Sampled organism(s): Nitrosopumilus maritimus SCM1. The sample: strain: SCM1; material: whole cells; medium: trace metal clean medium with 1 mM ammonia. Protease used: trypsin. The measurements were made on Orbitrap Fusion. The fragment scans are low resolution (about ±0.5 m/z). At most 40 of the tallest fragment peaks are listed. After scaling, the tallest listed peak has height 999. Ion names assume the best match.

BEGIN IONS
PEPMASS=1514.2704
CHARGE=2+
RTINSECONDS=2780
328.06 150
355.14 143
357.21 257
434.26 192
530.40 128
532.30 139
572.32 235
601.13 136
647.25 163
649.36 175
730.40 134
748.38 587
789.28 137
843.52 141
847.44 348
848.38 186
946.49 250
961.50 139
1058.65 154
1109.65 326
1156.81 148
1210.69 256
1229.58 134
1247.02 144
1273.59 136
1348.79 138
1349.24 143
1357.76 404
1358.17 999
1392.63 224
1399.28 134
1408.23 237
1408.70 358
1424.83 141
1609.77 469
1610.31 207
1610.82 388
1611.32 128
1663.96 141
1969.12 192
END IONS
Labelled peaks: y(4) at 434.26; y(7) at 748.38; y(8) at 847.44; y(9) at 946.49; y(10) at 1109.65; y(11) at 1210.69; y(13) at 1424.83; y(15) at 1609.77; y(19) at 1969.12; y(26) 2+ at 1357.76; y(27) 2+ at 1408.23; b(7) at 730.40; y(5)-NH3 at 530.40; y(26)-H2O 2+ at 1348.79; y(27)-H2O 2+ at 1399.28; y(8) M+1 at 848.38
Best candidate: VLTPGVYDDVGSTNGQTLTYVVSNLATDK
How sure: high
Elemental formula: C132H211N33O48 | Share of listed intensity explained: 45% | Bonds covered: 12 of 28 | Protein match: Fibronectin type III domain protein (Nmar_1047, A9A3L1) | Position in protein: 489-517 | Organism: Nitrosopumilus maritimus | Residues whose order the peaks leave open: V1-L2, P4-Y7, D8-V10, G11-N14, G15-Q16, T17-L18, S23-L25, A26-K29